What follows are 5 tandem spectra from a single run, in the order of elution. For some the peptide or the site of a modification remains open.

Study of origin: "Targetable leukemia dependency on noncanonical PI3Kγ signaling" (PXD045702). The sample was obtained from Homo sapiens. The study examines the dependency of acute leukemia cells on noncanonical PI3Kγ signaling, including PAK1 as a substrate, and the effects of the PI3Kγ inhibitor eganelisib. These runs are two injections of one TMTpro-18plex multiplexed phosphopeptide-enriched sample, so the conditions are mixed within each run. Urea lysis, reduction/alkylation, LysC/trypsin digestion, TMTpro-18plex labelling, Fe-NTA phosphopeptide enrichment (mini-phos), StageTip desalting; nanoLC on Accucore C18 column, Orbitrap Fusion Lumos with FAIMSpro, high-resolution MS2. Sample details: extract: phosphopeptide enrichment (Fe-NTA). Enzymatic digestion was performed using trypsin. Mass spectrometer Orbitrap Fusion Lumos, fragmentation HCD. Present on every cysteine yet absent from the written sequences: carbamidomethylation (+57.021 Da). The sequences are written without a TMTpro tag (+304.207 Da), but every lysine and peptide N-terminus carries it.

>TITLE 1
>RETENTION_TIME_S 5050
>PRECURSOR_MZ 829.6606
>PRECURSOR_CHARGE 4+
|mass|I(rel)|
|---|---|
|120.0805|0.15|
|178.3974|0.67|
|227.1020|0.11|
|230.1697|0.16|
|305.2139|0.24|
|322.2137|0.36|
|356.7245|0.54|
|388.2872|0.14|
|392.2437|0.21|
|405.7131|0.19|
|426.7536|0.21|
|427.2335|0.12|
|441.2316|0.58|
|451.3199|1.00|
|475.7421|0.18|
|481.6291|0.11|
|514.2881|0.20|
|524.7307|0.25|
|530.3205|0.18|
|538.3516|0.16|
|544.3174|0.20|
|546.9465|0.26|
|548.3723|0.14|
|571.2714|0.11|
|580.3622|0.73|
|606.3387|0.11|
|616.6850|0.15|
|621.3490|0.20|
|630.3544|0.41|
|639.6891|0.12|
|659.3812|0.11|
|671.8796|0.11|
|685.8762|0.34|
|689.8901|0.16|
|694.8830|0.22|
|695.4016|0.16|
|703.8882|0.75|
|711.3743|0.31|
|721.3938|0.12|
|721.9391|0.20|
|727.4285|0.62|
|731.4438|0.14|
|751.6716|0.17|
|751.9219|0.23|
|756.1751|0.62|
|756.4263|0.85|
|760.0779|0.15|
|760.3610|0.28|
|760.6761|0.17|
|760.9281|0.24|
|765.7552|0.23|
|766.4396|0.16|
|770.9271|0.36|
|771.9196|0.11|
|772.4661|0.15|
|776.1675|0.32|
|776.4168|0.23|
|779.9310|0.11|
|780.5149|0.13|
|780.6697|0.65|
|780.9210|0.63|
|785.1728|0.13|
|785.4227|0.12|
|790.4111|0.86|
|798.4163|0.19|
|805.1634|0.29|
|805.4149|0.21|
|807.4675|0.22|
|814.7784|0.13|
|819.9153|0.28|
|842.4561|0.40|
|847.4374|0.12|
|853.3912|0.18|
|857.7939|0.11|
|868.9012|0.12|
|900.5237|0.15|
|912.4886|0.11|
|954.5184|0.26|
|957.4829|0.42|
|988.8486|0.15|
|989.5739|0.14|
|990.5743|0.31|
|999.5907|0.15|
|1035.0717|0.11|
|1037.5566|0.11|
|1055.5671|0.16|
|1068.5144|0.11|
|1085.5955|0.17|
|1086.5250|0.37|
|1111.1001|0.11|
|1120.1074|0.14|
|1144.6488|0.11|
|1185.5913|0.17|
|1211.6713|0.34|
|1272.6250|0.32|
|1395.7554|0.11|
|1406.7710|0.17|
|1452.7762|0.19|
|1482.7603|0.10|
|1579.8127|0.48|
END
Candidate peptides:
1. RLS[Phospho]S[Phospho]AS[Phospho]TGKPPLSVEDDFEK, probability 0.95
Elemental formula: C117[13C]21H229N28[15N]6O52P3; Precursor error: +2.2 ppm; Order not shown by the fragments: R1-S6, G8-K9, P11-L12
Interpreted peaks:
m/z 451.3199: y1
m/z 790.4111: y11²⁺
m/z 580.3622: y2
m/z 727.4285: y3
m/z 441.2316: b5-H3PO4²⁺
m/z 1579.8127: y11
m/z 957.4829: y5
m/z 842.4561: y4
m/z 1086.5250: y6
m/z 322.2137: b3-H3PO4²⁺
m/z 1272.6250: y8
m/z 805.1634: parent-H3PO4⁴⁺
m/z 819.9153: b9-H3PO4²⁺
m/z 524.7307: b6-H3PO4²⁺
m/z 305.2139: cleaved tag
m/z 805.4149: parent-H3PO4⁴⁺ 13C
m/z 405.7131: b4-H3PO4²⁺
m/z 1185.5913: y7
m/z 1085.5955: y14²⁺
m/z 120.0805: imm(F)
m/z 1120.1074: y15-H3PO4²⁺
m/z 868.9012: b9²⁺
m/z 1035.0717: y13²⁺
m/z 1068.5144: y6-H2O
m/z 1482.7603: y10

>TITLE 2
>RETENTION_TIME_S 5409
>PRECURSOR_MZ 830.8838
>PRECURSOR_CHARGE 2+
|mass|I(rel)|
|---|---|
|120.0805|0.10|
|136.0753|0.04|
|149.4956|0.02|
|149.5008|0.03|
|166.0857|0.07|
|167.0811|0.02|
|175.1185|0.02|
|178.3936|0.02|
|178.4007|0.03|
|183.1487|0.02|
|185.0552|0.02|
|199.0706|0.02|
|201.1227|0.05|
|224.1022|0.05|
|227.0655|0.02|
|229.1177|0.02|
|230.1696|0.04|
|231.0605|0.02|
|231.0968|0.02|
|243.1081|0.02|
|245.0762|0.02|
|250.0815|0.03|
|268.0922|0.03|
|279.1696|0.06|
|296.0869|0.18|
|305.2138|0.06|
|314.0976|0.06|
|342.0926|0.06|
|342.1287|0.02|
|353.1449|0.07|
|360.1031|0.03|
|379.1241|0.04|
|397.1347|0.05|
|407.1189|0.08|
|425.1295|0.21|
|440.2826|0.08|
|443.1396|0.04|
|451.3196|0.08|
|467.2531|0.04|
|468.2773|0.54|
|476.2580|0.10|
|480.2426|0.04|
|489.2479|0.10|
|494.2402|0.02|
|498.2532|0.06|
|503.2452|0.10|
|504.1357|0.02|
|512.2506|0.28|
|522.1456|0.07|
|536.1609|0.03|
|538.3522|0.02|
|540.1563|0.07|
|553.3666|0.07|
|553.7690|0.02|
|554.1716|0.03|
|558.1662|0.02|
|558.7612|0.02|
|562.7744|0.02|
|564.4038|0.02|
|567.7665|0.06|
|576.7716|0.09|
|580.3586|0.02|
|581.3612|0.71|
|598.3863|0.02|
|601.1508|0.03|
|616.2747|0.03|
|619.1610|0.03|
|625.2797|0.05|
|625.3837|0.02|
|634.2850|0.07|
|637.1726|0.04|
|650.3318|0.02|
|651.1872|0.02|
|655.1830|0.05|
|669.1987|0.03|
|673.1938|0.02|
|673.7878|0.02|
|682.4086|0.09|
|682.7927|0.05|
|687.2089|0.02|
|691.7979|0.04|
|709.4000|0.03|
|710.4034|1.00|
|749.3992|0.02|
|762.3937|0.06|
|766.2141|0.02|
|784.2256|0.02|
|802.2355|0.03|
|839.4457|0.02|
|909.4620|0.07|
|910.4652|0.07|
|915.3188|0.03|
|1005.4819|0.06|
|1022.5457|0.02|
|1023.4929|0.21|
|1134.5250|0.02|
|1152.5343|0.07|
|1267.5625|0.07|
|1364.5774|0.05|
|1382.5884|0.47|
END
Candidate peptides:
1. YLEES[Dehydrated]DEDDLF, probability 0.85
Elemental formula: C68[13C]7H106N12[15N]2O28; Precursor error: +3.2 ppm; Species: Homo sapiens; Order not shown by the fragments: S5-D6
Interpreted peaks:
m/z 710.4034: b3
m/z 581.3612: b2
m/z 468.2773: b1
m/z 1382.5884: b9
m/z 1023.4929: b6
m/z 296.0869: int. ES[Dehydrated]D-H2O
m/z 120.0805: imm(F)
m/z 682.4086: a3
m/z 440.2826: a1
m/z 1152.5343: b7
m/z 1267.5625: b8
m/z 553.3666: a2
m/z 166.0857: y1
m/z 1005.4819: b6-H2O
m/z 314.0976: int. ES[Dehydrated]D
m/z 342.0926: int. DED-H2O
m/z 279.1696: y2
m/z 305.2138: cleaved tag
m/z 1364.5774: b9-H2O
m/z 201.1227: int. DL-CO
m/z 443.1396: int. EES[Dehydrated]D
m/z 136.0753: imm(Y)
m/z 360.1031: int. DED
m/z 231.0605: int. DD
m/z 185.0552: int. S[Dehydrated]D
m/z 245.0762: int. DE
m/z 1134.5250: b7-H2O
m/z 839.4457: b4
m/z 227.0655: int. DE-H2O
m/z 229.1177: int. DL
m/z 199.0706: int. ES[Dehydrated]

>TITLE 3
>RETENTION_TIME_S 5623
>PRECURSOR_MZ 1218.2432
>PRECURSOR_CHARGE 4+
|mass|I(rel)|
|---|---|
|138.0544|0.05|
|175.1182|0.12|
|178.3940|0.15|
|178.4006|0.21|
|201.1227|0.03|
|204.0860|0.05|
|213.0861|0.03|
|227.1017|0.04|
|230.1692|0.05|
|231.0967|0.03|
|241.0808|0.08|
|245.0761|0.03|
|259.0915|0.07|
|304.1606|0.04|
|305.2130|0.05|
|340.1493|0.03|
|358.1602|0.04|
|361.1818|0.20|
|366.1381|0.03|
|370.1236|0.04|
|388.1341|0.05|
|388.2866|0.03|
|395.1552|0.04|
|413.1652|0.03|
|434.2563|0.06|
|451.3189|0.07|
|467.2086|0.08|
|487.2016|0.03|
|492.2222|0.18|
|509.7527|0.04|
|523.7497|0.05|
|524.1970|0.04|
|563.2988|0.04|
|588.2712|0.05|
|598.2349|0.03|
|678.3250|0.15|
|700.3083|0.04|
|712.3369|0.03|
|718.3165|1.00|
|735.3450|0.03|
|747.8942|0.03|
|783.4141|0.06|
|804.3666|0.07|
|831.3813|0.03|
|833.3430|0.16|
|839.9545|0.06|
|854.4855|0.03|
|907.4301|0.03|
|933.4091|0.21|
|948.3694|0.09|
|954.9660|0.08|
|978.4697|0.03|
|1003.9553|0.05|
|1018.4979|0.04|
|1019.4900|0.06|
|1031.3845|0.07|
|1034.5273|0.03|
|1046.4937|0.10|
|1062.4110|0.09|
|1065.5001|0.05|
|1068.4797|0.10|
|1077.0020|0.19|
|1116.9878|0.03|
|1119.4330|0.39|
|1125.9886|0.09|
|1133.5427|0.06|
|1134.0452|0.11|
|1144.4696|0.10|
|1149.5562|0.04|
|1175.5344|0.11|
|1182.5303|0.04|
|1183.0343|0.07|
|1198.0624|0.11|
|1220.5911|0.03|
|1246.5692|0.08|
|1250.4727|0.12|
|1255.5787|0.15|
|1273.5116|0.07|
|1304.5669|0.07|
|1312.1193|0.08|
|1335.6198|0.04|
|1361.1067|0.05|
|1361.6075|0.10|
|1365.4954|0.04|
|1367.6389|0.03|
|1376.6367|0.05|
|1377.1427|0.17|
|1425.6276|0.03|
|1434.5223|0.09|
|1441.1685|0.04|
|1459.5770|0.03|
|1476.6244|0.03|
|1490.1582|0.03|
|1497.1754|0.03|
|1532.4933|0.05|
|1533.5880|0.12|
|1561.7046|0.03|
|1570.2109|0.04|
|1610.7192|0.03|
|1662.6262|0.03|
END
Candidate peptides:
1. EEDGS[Phospho]EIEADDKEDLEDLEEEEVS[Phospho]DMGNDDPEMGER at M+2, probability 0.99
Elemental formula: C177[13C]14H299N43[15N]4O92P2S2; Species: Homo sapiens; Order not shown by the fragments: S5-E6, A9-D10, D11-K12, E16-D17, E21-V23, P31-E32
Interpreted peaks:
m/z 718.3165: y6
m/z 1119.4330: y10
m/z 933.4091: b6-H3PO4
m/z 361.1818: y3
m/z 1077.0020: b14-H3PO4²⁺
m/z 492.2222: y4
m/z 1377.1427: b19-H3PO4²⁺ 13C
m/z 833.3430: y7
m/z 678.3250: b3
m/z 1255.5787: b17-H3PO4²⁺
m/z 1533.5880: y14-H3PO4
m/z 175.1182: y1
m/z 1250.4727: y11
m/z 1175.5344: b8-H3PO4
m/z 1134.0452: b15-H3PO4²⁺ 13C
m/z 1198.0624: b16-H3PO4²⁺
m/z 1046.4937: b7-H3PO4
m/z 1361.6075: b10-H3PO4
m/z 1144.4696: b7
m/z 1068.4797: b13²⁺
m/z 1434.5223: y13-H3PO4
m/z 948.3694: y8
m/z 1125.9886: b14²⁺
m/z 1062.4110: y9
m/z 954.9660: b12-H3PO4²⁺
m/z 241.0808: int. EE-H2O
m/z 1246.5692: b9-H3PO4
m/z 1312.1193: b18-H3PO4²⁺
m/z 259.0915: int. EE
m/z 1304.5669: b17²⁺
m/z 804.3666: b5-H3PO4
m/z 1183.0343: b15²⁺ 13C
m/z 1273.5116: b8
m/z 1031.3845: b6
m/z 1133.5427: b15-H3PO4²⁺
m/z 434.2563: b1
m/z 1019.4900: b13-H3PO4²⁺
m/z 1532.4933: y13
m/z 1361.1067: b18²⁺
m/z 305.2130: cleaved tag
m/z 1003.9553: b12²⁺
m/z 1376.6367: b19-H3PO4²⁺
m/z 388.1341: int. EEE
m/z 370.1236: int. EEE-H2O
m/z 1570.2109: b22-H3PO4²⁺
m/z 227.1017: int. PE
m/z 563.2988: b2
m/z 1441.1685: b20-H3PO4²⁺
m/z 1182.5303: b15²⁺
m/z 358.1602: int. EDL
m/z 1365.4954: y12
m/z 304.1606: y2
m/z 700.3083: y6-H2O
m/z 1662.6262: y15-H3PO4
m/z 1476.6244: b11-H3PO4
m/z 1425.6276: b19²⁺
m/z 735.3450: b4
m/z 340.1493: int. EDL-H2O
m/z 487.2016: int. EDLE
m/z 213.0861: int. DP
m/z 245.0761: int. ED
m/z 1459.5770: b10
m/z 231.0967: int. EE-CO
m/z 1490.1582: b20²⁺
m/z 1116.9878: b14-H2O²⁺

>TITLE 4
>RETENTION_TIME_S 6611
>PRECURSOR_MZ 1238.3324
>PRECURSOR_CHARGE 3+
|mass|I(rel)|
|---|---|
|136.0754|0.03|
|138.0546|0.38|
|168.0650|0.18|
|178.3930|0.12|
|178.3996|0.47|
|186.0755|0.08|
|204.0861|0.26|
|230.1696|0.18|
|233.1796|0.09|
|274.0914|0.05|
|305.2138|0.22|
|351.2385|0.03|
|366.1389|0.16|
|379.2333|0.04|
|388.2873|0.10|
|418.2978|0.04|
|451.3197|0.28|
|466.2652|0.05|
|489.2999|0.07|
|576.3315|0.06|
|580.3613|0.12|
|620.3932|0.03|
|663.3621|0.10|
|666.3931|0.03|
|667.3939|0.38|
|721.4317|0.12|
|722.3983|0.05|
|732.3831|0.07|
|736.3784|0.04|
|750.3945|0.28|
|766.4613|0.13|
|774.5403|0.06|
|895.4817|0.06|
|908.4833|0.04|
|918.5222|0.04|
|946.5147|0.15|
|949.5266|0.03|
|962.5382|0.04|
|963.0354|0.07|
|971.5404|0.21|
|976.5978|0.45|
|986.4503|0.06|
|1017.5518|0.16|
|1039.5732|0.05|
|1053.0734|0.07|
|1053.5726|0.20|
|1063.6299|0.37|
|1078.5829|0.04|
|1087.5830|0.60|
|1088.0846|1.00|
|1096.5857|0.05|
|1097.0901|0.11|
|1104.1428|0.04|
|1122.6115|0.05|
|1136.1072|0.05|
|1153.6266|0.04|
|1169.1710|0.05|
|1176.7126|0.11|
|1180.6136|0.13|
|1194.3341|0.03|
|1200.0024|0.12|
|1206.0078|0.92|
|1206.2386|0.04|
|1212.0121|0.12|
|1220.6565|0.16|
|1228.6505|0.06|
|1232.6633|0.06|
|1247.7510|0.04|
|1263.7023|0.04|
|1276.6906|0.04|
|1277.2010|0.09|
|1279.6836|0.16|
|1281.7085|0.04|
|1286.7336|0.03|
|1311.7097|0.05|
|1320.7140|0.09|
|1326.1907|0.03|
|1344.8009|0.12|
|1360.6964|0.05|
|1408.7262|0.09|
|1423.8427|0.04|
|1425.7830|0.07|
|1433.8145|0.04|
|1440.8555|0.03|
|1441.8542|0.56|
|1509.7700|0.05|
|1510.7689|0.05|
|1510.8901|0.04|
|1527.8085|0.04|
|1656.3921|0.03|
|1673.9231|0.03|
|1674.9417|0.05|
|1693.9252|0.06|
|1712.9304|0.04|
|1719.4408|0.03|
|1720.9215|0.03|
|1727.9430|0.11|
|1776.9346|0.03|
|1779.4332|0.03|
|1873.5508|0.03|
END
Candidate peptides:
1. PSSSSPVAYVETKYS[Phospho]PPAISPLVSEK, probability 0.99
Elemental formula: C147[13C]21H270N31[15N]6O53P; Precursor error: -2.2 ppm; Species: Homo sapiens; Order not shown by the fragments: P1-S2, P6-V7, P21-L22
Interpreted peaks:
m/z 1088.0846: b15-H3PO4²⁺ 13C
m/z 1087.5830: b15-H3PO4²⁺
m/z 1441.8542: y11
m/z 976.5978: y6
m/z 667.3939: y3
m/z 1063.6299: y7
m/z 750.3945: b5
m/z 451.3197: y1
m/z 305.2138: cleaved tag
m/z 971.5404: b13²⁺
m/z 1017.5518: b8
m/z 1279.6836: b10
m/z 946.5147: b7
m/z 1180.6136: b9
m/z 766.4613: y4
m/z 721.4317: y11²⁺
m/z 1344.8009: y10
m/z 580.3613: y2
m/z 1176.7126: y8
m/z 663.3621: b4
m/z 1408.7262: b11
m/z 1277.2010: b19-H3PO4²⁺ 13C
m/z 963.0354: b13-NH3²⁺
m/z 489.2999: b2
m/z 732.3831: b5-H2O
m/z 1053.0734: b14²⁺
m/z 1232.6633: parent-NH3³⁺
m/z 576.3315: b3
m/z 722.3983: a5
m/z 1360.6964: b20-NH3²⁺
m/z 1510.7689: b12 13C
m/z 1509.7700: b12
m/z 1136.1072: b16-H3PO4²⁺
m/z 466.2652: int. PPAIS
m/z 962.5382: b13-H2O²⁺
m/z 1247.7510: y9
m/z 379.2333: int. PPAI
m/z 1276.6906: b19-H3PO4²⁺
m/z 1510.8901: y12-H3PO4
m/z 1104.1428: y15-H3PO4²⁺
m/z 918.5222: a7
m/z 1423.8427: y11-H2O
m/z 136.0754: imm(Y)

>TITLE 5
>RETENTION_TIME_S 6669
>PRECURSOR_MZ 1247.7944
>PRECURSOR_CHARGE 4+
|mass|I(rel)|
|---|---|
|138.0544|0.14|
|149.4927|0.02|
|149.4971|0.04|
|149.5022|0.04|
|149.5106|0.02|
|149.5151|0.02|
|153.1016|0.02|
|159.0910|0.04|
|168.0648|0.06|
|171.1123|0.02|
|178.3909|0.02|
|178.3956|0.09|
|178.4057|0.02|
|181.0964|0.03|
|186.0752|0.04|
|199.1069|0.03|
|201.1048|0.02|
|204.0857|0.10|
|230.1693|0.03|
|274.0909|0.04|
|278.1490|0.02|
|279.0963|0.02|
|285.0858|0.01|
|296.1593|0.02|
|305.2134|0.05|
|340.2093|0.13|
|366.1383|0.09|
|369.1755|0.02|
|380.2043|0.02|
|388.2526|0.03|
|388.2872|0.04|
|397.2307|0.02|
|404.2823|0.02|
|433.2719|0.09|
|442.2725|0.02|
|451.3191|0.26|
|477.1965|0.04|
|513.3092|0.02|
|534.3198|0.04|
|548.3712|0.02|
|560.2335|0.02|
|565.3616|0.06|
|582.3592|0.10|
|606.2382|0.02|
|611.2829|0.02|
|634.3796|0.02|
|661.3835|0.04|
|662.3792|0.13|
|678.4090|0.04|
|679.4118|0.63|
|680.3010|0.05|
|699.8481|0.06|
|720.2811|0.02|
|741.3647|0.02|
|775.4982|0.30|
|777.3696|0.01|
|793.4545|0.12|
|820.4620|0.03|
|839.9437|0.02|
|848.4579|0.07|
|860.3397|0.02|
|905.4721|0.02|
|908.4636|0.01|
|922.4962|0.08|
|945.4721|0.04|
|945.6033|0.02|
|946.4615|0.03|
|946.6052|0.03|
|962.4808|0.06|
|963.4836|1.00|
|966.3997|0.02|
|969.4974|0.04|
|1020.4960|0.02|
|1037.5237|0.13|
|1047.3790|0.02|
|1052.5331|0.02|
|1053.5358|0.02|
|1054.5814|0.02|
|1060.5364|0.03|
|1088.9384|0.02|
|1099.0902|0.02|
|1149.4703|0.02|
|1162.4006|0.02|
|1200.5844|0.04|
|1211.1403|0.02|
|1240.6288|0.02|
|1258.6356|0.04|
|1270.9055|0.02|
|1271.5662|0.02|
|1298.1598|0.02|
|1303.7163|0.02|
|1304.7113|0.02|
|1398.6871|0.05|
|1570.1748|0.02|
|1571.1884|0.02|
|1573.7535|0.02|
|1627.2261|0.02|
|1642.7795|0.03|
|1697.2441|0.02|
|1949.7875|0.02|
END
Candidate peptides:
1. QTQWDPPTWES[Phospho]PGDDASLEHEAEMDLGT[Phospho]PTYDENPMK at M+2, probability 0.75
2. QTQWDPPTWESPGDDAS[Phospho]LEHEAEMDLGT[Phospho]PTYDENPMK at M+2, probability 0.10
3. QTQWDPPTWES[Phospho]PGDDAS[Phospho]LEHEAEMDLGTPTYDENPMK at M+2, probability 0.10
Species: Homo sapiens
Interpreted peaks for the first candidate:
m/z 963.4836: b5
m/z 679.4118: y3
m/z 451.3191: y1
m/z 340.2093: y3²⁺
m/z 662.3792: b3
m/z 1037.5237: y6
m/z 793.4545: y4
m/z 582.3592: y2
m/z 433.2719: b1
m/z 922.4962: y5
m/z 848.4579: b4
m/z 699.8481: y9²⁺
m/z 1398.6871: y9
m/z 305.2134: cleaved tag
m/z 534.3198: b2
m/z 1200.5844: y7
m/z 1258.6356: b8
m/z 159.0910: imm(W)
m/z 945.4721: b5-H2O
m/z 477.1965: int. PTYD
m/z 946.4615: b5-NH3
m/z 820.4620: a4
m/z 1060.5364: b6
m/z 1642.7795: b11-H3PO4
m/z 199.1069: int. PT
m/z 181.0964: int. PT-H2O
m/z 611.2829: int. PPTWE
m/z 278.1490: int. PPT-H2O
m/z 720.2811: int. PTYDEN
m/z 296.1593: int. PPT
m/z 1240.6288: b8-H2O
m/z 634.3796: a3
m/z 1020.4960: y6-NH3
m/z 905.4721: y5-NH3
m/z 606.2382: int. PTYDE
m/z 741.3647: y10-H3PO4²⁺
m/z 397.2307: y4²⁺
m/z 171.1123: int. LG
m/z 1573.7535: b10
m/z 279.0963: int. YD
m/z 1570.1748: b25-H3PO4²⁺